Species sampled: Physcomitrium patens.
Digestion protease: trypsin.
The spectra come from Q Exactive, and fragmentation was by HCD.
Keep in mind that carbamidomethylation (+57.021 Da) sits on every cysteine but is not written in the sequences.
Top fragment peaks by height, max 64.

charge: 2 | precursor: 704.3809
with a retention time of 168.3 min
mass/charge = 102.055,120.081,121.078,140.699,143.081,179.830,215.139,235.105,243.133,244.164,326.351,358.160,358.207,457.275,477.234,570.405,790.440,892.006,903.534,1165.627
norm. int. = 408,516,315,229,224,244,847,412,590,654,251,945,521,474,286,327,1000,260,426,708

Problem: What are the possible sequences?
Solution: {"LEDFISFVVNPK": 0.99}

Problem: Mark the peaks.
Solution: 102.055 imm E, 120.081 imm F, 215.139 a2, 235.105 internal-SF, 243.133 b2, 244.164 y2, 358.160 b3, 358.207 y3, 457.275 y4, 790.440 y7, 903.534 y8, 1165.627 y10